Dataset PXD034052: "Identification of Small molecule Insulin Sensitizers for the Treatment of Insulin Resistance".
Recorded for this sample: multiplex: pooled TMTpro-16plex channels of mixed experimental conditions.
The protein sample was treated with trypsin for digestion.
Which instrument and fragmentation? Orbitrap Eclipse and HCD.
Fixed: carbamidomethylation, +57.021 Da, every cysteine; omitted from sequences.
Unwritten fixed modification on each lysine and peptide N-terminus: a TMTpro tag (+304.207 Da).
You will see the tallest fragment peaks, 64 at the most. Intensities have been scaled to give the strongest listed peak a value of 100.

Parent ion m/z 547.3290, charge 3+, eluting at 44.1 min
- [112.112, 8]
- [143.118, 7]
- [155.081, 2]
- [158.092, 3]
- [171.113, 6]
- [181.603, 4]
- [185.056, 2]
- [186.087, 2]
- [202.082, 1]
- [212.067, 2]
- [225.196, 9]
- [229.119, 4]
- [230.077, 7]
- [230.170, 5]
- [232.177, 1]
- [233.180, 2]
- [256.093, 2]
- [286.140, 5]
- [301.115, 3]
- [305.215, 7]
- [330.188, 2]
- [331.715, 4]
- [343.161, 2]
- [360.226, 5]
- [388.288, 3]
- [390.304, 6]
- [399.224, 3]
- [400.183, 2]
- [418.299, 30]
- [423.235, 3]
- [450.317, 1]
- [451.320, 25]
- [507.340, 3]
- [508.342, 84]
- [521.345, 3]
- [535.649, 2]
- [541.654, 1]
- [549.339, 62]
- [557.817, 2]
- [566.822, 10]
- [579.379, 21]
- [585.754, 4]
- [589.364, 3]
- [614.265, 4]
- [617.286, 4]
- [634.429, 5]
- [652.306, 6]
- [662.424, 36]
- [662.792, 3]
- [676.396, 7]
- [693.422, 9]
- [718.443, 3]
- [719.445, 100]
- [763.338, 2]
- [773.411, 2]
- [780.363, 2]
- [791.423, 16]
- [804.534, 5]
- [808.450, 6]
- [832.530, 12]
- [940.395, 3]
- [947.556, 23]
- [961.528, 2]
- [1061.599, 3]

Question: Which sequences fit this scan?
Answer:
1. LMLGLDNAGK, very high

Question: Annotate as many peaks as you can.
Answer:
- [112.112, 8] n/a
- [143.118, 7] int(LG-CO)
- [155.081, 2] n/a
- [158.092, 3] int(NA-CO)
- [171.113, 6] int(LG)
- [181.603, 4] n/a
- [185.056, 2] n/a
- [186.087, 2] int(NA)
- [202.082, 1] int(DN-CO)
- [212.067, 2] n/a
- [225.196, 9] n/a
- [229.119, 4] int(LD)
- [230.077, 7] int(DN)
- [230.170, 5] n/a
- [232.177, 1] n/a
- [233.180, 2] n/a
- [256.093, 2] n/a
- [286.140, 5] int(GLD)
- [301.115, 3] int(DNA)
- [305.215, 7] tag ion
- [330.188, 2] n/a
- [331.715, 4] n/a
- [343.161, 2] int(LDN)
- [360.226, 5] n/a
- [388.288, 3] n/a
- [390.304, 6] a1
- [399.224, 3] int(LGLD)
- [400.183, 2] int(GLDN)
- [418.299, 30] b1
- [423.235, 3] n/a
- [450.317, 1] n/a
- [451.320, 25] y1
- [507.340, 3] n/a
- [508.342, 84] y2
- [521.345, 3] a2
- [535.649, 2] n/a
- [541.654, 1] precursor-NH3+++
- [549.339, 62] b2
- [557.817, 2] n/a
- [566.822, 10] n/a
- [579.379, 21] y3
- [585.754, 4] n/a
- [589.364, 3] n/a
- [614.265, 4] n/a
- [617.286, 4] n/a
- [634.429, 5] a3
- [652.306, 6] n/a
- [662.424, 36] b3
- [662.792, 3] n/a
- [676.396, 7] y4-NH3
- [693.422, 9] y4
- [718.443, 3] n/a
- [719.445, 100] b4
- [763.338, 2] n/a
- [773.411, 2] n/a
- [780.363, 2] n/a
- [791.423, 16] y5-NH3
- [804.534, 5] a5
- [808.450, 6] y5
- [832.530, 12] b5
- [940.395, 3] n/a
- [947.556, 23] b6
- [961.528, 2] y7-NH3
- [1061.599, 3] b7

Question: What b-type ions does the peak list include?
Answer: b1, b2, b3, b4, b5, b6 and b7.